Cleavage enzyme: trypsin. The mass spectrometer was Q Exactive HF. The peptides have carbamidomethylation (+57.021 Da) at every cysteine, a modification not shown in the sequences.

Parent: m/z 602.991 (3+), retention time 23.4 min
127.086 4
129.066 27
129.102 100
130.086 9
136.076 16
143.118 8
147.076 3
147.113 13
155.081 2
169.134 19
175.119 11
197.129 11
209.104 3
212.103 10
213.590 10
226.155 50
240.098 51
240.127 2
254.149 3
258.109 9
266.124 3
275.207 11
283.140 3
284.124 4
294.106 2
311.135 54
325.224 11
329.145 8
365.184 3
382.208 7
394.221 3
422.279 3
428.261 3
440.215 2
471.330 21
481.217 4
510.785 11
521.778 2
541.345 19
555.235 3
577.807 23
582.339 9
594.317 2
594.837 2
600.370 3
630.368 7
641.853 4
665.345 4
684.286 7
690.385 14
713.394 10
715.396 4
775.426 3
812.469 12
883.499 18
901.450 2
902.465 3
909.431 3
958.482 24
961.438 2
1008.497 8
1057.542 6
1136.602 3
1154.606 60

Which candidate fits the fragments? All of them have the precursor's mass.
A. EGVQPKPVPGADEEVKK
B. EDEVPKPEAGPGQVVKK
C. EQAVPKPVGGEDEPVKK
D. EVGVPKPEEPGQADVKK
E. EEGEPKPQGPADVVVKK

Result: C, EQAVPKPVGGEDEPVKK.

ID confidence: 0.99
Peak labels:
- y1, 147.11
- y2, 275.21
- y4, 471.33
- y5, 600.37
- y6, 715.40
- y8, 901.45
- y9, 958.48
- y10, 1057.54
- y11, 1154.61
- y11^2, 577.81
- y12^2, 641.85
- y13^2, 690.39
- y15^2, 775.43
- b2, 258.11
- b3, 329.15
- y1-H2O, 129.10
- y1-NH3, 130.09
- y11-H2O, 1136.60
- b2-H2O, 240.10
- b3-H2O, 311.14
- int(VP-CO), 169.13
- int(VP), 197.13
- int(PK), 226.16
- int(PVG), 254.15
- int(VPK), 325.22
- int(VPKP), 422.28
- int(PVGGE), 440.22